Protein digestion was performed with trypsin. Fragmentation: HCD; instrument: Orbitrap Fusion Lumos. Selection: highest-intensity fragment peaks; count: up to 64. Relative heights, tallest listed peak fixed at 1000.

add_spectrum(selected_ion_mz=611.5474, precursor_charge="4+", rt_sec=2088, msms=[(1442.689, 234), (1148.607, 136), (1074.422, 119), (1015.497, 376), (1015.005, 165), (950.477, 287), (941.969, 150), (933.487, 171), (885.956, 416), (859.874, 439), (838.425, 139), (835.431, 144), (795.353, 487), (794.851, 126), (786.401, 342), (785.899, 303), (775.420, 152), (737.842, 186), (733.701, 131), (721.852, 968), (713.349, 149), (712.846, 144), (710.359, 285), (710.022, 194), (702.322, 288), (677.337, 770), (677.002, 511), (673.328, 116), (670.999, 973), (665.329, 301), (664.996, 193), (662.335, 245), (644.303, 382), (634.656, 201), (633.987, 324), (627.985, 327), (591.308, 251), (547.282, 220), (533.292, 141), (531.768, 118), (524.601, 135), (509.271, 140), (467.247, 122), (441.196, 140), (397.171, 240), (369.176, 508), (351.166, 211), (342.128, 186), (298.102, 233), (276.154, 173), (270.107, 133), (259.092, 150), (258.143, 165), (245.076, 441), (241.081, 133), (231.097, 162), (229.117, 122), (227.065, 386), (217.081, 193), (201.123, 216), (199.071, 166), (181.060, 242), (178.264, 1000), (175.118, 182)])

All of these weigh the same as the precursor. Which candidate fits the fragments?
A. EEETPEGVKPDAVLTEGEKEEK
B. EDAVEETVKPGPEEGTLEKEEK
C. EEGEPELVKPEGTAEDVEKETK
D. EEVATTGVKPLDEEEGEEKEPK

The answer is B. For the b and y ions, the match counts are 5 for A, 20 for B, 3 for C and 1 for D.

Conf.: 99%
Peak labels: y13 2+ (721.852); y18 3+ M+1 (677.337); y18 3+ (677.002); b2 (245.076); y16 2+ (885.956); b2-H2O (227.065); y14 2+ M+1 (786.401); y17 3+ (633.987); y14 2+ (785.899); y17 2+ (950.477); y19 3+ M+1 (710.359); y5 (662.335); b4-H2O (397.171); y13 (1442.689); b3-H2O (298.102); internal-TV (201.123); y19 3+ (710.022); a2 (217.081); y2 (276.154); y8 (933.487); y2-H2O (258.143); y18 2+ (1015.005); internal-ET (231.097); y6 (775.420); y17-NH3 2+ (941.969); internal-EE (259.092); y13-H2O 2+ M+1 (713.349); y13-H2O 2+ (712.846); y15 2+ (835.431); y4 (533.292); internal-EE-H2O (241.081); y20 3+ (733.701); y8 2+ (467.247); internal-VE (229.117); y9 2+ (531.768); y12 2+ (673.328)